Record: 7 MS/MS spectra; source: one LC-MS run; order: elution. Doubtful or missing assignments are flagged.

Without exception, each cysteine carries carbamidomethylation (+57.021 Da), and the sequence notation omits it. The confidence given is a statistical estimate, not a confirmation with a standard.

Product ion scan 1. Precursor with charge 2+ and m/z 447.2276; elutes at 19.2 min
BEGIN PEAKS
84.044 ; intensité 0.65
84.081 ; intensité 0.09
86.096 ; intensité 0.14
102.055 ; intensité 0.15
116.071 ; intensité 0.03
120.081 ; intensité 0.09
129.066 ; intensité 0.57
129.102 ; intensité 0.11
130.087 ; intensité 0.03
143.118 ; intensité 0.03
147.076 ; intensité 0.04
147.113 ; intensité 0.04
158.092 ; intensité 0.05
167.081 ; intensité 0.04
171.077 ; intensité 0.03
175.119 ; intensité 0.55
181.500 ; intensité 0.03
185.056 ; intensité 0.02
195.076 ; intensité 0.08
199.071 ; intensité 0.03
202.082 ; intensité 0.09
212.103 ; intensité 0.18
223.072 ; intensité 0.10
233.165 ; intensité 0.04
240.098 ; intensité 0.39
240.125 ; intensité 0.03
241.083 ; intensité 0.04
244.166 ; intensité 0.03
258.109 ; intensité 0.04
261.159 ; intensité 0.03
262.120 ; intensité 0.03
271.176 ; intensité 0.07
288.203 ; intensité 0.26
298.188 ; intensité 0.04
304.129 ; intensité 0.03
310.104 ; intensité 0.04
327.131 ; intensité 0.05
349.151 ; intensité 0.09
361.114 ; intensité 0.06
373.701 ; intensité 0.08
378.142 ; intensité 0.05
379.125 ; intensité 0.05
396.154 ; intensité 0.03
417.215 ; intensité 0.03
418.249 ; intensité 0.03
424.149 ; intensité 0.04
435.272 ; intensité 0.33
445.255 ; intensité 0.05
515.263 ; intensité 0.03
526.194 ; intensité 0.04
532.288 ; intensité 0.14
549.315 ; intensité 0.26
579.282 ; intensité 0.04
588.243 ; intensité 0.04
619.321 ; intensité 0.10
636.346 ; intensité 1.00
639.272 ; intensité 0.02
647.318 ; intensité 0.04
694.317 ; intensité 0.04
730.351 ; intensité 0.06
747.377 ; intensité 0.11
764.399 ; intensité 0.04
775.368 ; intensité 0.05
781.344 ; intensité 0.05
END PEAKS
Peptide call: EQSNFIR, probability 99%
Annotation:
* 84.044 = imm. E-H2O
* 86.096 = imm. L/I
* 102.055 = a1
* 120.081 = imm. F
* 158.092 = y1-NH3
* 175.119 = y1
* 202.082 = SN internal
* 233.165 = FI-CO internal
* 240.098 = b2-H2O
* 241.083 = b2-NH3
* 258.109 = b2
* 261.159 = FI internal
* 262.120 = NF internal
* 271.176 = y2-NH3
* 288.203 = y2
* 327.131 = b3-H2O
* 349.151 = SNF internal
* 373.701 = y6-H2O²⁺
* 418.249 = y3-NH3
* 435.272 = y3
* 532.288 = y4-NH3
* 549.315 = y4
* 588.243 = b5-H2O
* 619.321 = y5-NH3
* 636.346 = y5
* 747.377 = y6-NH3
* 764.399 = y6

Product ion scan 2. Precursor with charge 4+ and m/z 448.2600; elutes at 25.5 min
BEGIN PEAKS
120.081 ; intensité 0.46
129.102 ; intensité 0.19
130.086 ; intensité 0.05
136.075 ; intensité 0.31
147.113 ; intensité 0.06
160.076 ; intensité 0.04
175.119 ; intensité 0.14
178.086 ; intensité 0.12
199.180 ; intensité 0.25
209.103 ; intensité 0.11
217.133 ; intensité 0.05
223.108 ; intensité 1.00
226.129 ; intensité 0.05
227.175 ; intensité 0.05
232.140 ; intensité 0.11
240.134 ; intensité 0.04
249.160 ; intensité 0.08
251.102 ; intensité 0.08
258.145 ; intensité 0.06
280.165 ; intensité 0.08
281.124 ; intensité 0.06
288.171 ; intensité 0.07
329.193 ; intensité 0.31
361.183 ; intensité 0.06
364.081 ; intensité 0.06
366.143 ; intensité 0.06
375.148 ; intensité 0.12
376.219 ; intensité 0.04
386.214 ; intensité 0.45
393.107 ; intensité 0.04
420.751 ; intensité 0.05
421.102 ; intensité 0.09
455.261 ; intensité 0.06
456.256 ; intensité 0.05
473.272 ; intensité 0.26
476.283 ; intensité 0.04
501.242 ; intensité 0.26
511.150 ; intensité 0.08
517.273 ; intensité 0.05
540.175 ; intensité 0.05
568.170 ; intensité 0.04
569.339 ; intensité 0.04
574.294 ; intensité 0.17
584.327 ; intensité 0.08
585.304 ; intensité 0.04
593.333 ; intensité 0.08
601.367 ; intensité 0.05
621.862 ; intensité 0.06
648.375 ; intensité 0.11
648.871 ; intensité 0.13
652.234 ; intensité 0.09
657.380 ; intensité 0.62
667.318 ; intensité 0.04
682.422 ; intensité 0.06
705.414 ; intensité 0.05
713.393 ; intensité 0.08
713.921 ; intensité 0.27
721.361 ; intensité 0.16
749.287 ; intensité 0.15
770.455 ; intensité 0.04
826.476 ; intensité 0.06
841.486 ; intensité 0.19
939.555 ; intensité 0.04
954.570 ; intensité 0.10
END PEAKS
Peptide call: SYLIAIRDEKKPTQK, probability 99%
Annotation:
* 129.102 = y1-H2O
* 130.086 = y1-NH3
* 136.075 = imm. Y
* 147.113 = y1
* 199.180 = LI-CO internal
* 223.108 = a2
* 227.175 = LI internal
* 251.102 = b2
* 258.145 = y2-NH3
* 376.219 = y3
* 420.751 = y7-H2O²⁺
* 455.261 = y4-H2O
* 456.256 = AIRD internal
* 473.272 = y4
* 476.283 = y12³⁺
* 601.367 = y5
* 621.862 = y10²⁺
* 648.375 = y11-H2O²⁺
* 648.871 = y11-NH3²⁺
* 657.380 = y11²⁺
* 705.414 = y12-NH3²⁺
* 713.921 = y12²⁺

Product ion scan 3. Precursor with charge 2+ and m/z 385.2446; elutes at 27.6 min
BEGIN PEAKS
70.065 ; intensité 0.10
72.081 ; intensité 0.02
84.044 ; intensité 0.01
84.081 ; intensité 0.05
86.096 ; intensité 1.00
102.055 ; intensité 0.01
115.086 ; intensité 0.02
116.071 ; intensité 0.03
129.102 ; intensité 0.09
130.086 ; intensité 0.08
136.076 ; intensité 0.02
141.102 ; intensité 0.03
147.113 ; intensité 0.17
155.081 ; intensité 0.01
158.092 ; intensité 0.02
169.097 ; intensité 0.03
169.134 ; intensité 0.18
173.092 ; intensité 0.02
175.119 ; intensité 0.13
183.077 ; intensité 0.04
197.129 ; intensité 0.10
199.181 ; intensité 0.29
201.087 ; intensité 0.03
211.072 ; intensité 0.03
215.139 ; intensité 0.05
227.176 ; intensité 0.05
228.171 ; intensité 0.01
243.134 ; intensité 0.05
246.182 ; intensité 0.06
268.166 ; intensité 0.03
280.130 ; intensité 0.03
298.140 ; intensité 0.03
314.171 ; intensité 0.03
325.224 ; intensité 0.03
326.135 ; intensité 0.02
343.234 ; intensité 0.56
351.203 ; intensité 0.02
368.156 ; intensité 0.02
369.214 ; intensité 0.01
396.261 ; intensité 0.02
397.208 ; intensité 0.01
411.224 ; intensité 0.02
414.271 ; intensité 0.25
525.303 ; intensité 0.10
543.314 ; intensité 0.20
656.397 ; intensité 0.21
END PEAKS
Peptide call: ILEAPVK, probability 99%
Annotation:
* 70.065 = imm. P
* 72.081 = imm. V
* 84.044 = imm. E-H2O
* 84.081 = imm. K-NH3
* 86.096 = imm. L/I
* 102.055 = imm. E
* 129.102 = y1-H2O
* 130.086 = y1-NH3
* 141.102 = AP-CO internal
* 147.113 = y1
* 169.097 = AP internal
* 169.134 = PV-CO internal
* 173.092 = EA-CO internal
* 183.077 = EA-H2O internal
* 197.129 = PV internal
* 199.181 = a2
* 201.087 = EA internal
* 215.139 = LE-CO internal
* 227.176 = b2
* 228.171 = y2-H2O
* 243.134 = LE internal
* 246.182 = y2
* 268.166 = APV internal
* 280.130 = EAP-H2O internal
* 298.140 = EAP internal
* 314.171 = LEA internal
* 325.224 = y3-H2O
* 343.234 = y3
* 396.261 = y4-H2O
* 397.208 = EAPV internal
* 411.224 = LEAP internal
* 414.271 = y4
* 525.303 = y5-H2O
* 543.314 = y5
* 656.397 = y6

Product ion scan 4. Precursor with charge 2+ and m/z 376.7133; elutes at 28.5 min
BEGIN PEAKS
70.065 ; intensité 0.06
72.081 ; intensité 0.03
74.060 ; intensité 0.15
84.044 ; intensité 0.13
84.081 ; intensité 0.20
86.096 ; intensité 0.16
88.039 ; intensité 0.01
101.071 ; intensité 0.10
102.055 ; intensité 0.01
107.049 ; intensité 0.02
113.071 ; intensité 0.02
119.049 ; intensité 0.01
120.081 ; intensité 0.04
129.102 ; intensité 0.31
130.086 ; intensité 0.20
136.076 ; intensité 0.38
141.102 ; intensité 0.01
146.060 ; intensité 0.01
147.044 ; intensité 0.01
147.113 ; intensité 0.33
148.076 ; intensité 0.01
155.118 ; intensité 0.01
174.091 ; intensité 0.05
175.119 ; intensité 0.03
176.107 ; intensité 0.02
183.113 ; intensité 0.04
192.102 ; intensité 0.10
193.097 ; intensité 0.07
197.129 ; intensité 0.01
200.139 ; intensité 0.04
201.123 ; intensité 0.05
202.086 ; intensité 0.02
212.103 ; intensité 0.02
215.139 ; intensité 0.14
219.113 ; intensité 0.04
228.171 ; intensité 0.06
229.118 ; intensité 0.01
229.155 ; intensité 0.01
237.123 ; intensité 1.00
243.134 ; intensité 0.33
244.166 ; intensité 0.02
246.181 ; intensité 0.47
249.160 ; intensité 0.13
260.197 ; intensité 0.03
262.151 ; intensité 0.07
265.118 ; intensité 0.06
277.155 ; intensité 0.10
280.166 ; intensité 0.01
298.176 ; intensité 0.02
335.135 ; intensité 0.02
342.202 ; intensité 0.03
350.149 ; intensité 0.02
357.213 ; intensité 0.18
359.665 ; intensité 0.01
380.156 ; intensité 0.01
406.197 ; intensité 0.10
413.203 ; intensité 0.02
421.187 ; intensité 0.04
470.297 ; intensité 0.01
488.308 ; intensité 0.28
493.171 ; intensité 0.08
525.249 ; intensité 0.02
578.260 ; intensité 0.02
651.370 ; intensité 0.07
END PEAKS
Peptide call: no reliable match

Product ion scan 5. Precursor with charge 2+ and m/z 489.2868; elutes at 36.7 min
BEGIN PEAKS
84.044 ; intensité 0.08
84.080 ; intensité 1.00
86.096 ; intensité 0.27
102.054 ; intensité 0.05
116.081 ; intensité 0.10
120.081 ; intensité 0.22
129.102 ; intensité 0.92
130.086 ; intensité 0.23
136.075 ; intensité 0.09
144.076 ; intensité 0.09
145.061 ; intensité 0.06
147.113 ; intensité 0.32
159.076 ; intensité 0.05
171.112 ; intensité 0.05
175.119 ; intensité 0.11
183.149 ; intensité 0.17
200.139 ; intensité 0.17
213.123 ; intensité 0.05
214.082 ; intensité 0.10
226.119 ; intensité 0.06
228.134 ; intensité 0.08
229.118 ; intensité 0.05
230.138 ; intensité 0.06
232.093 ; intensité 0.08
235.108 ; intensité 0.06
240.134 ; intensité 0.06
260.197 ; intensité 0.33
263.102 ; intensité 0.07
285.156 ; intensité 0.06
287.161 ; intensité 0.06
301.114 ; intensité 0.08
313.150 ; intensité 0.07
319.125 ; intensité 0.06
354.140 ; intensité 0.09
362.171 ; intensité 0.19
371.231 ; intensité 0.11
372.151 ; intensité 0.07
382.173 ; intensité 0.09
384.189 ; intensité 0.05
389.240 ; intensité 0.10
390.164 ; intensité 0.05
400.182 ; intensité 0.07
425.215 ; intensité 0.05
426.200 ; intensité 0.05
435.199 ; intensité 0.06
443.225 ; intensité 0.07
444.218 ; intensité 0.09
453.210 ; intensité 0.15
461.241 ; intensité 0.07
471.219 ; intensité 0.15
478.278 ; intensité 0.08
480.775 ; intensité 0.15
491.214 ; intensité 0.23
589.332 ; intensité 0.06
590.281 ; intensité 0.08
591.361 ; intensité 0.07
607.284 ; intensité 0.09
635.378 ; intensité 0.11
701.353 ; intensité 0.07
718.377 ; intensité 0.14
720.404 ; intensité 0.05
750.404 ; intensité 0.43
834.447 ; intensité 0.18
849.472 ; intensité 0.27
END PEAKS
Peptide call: KVDFVEIK, probability 99%
Species: Pisum sativum
Annotation:
* 84.044 = imm. E-H2O
* 84.080 = imm. K-NH3
* 86.096 = imm. L/I
* 102.054 = imm. E
* 120.081 = imm. F
* 129.102 = y1-H2O
* 130.086 = y1-NH3
* 147.113 = y1
* 260.197 = y2
* 362.171 = VDF internal
* 371.231 = y3-H2O
* 389.240 = y3
* 461.241 = VDFV internal
* 480.775 = precursor-NH3²⁺
* 491.214 = DFVE internal
* 589.332 = b5
* 635.378 = y5
* 701.353 = b6-NH3
* 718.377 = b6
* 750.404 = y6
* 849.472 = y7

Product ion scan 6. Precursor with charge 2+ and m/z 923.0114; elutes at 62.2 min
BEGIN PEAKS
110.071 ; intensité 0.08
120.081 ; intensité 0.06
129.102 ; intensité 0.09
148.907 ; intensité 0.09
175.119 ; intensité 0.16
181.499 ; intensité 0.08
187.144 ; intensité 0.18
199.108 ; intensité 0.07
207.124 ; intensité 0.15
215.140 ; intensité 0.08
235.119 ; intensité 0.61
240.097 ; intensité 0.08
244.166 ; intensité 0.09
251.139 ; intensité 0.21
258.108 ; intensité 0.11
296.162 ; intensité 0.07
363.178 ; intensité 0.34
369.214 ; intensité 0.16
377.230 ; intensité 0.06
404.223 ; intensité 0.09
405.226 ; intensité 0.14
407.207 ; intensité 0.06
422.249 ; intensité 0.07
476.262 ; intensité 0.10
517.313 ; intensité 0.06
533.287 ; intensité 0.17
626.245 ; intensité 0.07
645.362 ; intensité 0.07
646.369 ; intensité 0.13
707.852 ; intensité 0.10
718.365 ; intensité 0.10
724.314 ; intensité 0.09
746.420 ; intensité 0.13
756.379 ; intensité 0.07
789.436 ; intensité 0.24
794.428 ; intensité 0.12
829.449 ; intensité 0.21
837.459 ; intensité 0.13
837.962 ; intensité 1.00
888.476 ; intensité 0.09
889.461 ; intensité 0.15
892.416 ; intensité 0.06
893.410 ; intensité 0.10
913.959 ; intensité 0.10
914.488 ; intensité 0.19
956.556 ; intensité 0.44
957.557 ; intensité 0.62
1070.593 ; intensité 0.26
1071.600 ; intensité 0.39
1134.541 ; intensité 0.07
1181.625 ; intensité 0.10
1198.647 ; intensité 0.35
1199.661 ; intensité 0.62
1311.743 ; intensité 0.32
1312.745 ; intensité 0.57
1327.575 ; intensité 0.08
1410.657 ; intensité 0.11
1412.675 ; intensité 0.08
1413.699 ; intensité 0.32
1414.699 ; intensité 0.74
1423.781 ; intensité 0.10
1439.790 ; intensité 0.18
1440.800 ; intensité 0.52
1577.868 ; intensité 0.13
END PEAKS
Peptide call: GLPHQIQNPITQIQTR at M+1, probability 90%
Annotation:
* 110.071 = imm. H
* 175.119 = y1
* 363.178 = PHQ internal
* 377.230 = a4
* 404.223 = y3
* 405.226 = b4
* 476.262 = LPHQ internal
* 517.313 = y4
* 533.287 = b5
* 645.362 = y5
* 646.369 = b6
* 718.365 = PHQIQN internal
* 746.420 = y6
* 837.459 = y14²⁺
* 837.962 = y14²⁺ M+1
* 888.476 = b8
* 956.556 = y8
* 957.557 = y8 M+1
* 1070.593 = y9
* 1071.600 = y9 M+1
* 1181.625 = b11-H2O
* 1198.647 = y10
* 1199.661 = b11
* 1311.743 = y11
* 1312.745 = y11 M+1
* 1423.781 = b13-NH3
* 1439.790 = y12
* 1440.800 = b13

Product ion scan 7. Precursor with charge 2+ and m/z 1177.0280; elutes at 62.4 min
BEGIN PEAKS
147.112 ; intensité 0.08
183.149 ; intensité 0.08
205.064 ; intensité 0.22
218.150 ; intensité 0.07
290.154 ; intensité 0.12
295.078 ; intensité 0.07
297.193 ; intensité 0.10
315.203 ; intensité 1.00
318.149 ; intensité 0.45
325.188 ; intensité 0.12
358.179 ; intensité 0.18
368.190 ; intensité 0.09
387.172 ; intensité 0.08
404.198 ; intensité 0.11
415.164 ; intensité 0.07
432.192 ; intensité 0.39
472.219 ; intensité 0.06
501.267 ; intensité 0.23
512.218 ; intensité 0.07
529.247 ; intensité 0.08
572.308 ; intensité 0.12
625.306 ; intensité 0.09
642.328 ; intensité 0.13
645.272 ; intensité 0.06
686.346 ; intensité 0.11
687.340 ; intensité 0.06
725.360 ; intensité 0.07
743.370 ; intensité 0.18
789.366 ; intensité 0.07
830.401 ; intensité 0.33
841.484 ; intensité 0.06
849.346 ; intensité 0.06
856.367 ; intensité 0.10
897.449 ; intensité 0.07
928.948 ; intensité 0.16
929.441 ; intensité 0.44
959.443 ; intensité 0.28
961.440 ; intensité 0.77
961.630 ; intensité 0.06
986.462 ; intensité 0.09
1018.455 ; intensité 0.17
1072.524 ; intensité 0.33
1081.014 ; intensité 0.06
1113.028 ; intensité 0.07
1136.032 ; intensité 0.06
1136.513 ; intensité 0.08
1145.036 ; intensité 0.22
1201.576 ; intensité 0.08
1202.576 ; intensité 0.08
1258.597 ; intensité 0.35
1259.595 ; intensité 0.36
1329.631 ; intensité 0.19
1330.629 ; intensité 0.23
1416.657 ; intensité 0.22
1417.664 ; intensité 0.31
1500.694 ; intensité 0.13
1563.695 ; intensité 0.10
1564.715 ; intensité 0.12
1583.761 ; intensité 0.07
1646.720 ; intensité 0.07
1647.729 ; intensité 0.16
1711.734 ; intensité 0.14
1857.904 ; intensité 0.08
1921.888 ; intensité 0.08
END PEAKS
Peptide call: no peptide assigned

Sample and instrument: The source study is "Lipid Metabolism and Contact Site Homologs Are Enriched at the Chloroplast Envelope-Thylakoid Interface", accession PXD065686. Derived from Lathyrus oleraceus. Conditions of this sample: material: chloroplast membrane fraction; extract: sucrose gradient membrane fraction, in-gel tryptic digest. Digestion: trypsin. Recorded on Orbitrap Eclipse.